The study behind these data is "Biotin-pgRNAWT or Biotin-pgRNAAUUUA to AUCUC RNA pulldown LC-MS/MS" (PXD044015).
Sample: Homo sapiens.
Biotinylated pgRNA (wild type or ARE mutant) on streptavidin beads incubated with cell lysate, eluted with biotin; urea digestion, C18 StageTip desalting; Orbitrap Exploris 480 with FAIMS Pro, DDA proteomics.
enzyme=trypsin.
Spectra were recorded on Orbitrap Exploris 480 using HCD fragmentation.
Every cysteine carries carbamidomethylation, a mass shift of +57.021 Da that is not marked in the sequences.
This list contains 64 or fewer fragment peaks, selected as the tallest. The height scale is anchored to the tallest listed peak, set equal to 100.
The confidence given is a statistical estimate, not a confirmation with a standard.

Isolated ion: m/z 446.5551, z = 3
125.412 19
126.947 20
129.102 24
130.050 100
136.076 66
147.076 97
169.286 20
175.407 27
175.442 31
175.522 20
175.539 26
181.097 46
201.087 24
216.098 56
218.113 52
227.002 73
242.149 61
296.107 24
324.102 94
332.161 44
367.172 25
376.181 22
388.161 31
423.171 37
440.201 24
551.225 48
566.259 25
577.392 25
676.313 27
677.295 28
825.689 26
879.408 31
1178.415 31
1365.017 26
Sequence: YCVQLSQIQAQ (0.99)
Modified residues: only the fixed ones
Monoisotopic mass: 1336.6445 Da
Mass error: -0.8 ppm
Bonds covered: 6 of 10
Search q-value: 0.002
Protein: Keratin, type I cytoskeletal 10 (KRT10, P13645)
Position in protein: 400-410
Observed mass: 1336.643 Da
Specificity: one end was not made by the enzyme
Stretches of unproven order: Y1-C2, L5-Q7, I8-Q9
Fragment assignments:
y1-NH3: 130.050
y1: 147.076
b2: 324.102
imm. Y: 136.076
int(QL): 242.149
int(SQ): 216.098
y2: 218.113
b4: 551.225
b3: 423.171
b7: 879.408
a2: 296.107
y2-NH3: 201.087